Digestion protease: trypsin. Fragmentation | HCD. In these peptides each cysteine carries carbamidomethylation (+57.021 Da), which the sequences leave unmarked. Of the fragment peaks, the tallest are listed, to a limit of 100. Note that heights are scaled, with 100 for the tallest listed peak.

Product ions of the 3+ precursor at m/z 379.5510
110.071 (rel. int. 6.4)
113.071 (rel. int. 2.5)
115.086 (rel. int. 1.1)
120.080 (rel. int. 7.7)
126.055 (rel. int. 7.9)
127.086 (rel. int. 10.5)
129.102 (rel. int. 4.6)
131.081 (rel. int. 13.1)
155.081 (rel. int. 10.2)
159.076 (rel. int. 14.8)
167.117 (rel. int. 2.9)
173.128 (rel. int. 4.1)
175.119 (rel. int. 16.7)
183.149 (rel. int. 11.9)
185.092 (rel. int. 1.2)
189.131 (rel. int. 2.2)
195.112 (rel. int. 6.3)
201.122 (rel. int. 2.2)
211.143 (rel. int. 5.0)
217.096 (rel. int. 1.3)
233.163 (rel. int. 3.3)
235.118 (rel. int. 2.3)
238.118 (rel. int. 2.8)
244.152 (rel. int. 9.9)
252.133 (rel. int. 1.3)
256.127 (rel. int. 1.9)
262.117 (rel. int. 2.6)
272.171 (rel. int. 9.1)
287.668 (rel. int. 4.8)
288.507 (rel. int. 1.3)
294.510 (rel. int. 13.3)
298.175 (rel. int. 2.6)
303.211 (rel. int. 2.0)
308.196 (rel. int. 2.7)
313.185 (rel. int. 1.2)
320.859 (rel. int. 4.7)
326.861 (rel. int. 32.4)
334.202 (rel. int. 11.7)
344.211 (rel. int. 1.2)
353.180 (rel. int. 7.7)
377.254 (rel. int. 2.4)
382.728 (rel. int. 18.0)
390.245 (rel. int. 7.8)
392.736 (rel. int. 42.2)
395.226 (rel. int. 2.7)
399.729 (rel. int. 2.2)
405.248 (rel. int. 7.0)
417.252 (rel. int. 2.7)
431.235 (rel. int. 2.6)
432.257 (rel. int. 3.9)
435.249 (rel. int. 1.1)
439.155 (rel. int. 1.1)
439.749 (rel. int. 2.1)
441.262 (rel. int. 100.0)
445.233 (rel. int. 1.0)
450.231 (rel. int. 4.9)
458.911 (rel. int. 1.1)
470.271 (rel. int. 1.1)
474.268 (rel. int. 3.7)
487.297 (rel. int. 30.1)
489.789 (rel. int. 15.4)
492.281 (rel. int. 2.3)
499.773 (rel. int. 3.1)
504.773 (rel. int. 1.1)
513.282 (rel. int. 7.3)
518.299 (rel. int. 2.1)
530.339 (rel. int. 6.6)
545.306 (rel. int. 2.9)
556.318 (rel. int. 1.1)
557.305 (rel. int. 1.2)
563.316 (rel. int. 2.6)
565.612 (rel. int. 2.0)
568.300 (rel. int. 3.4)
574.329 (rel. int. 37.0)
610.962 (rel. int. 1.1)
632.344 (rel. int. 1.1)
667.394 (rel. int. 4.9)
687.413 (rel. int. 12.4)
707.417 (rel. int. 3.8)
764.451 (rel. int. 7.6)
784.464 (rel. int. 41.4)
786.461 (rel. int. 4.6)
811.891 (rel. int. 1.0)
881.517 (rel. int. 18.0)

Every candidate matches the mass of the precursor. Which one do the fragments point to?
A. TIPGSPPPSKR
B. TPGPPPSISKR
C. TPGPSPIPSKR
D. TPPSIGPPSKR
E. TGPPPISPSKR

E, namely TGPPPISPSKR.

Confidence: near certain, 99%
What each peak is: 127.09 = internal GP-CO, 131.08 = a2, 155.08 = internal GP, 159.08 = b2, 167.12 = internal PP-CO, 173.13 = internal IS-CO, 175.12 = y1, 183.15 = internal PI-CO, 185.09 = internal SP, 195.11 = internal PP, 201.12 = internal IS, 211.14 = internal PI, 238.12 = b3-H2O, 244.15 = y4++, 252.13 = internal GPP, 256.13 = b3, 287.67 = y5++, 294.51 = y8+++, 298.18 = internal PIS, 303.21 = y2, 308.20 = internal PPI, 313.19 = internal PSK, 326.86 = y9+++, 344.21 = y6++, 353.18 = b4, 390.25 = y3, 392.74 = y7++, 395.23 = internal PPIS, 405.25 = internal PPPI, 432.26 = y8-H2O++, 441.26 = y8++, 450.23 = b5, 470.27 = y4-NH3, 487.30 = y4, 489.79 = y9++, 492.28 = internal PPPIS, 518.30 = y10++, 545.31 = b6-H2O, 556.32 = y5-H2O, 557.31 = y5-NH3, 563.32 = b6, 574.33 = y5, 632.34 = b7-H2O, 687.41 = y6, 784.46 = y7, 881.52 = y8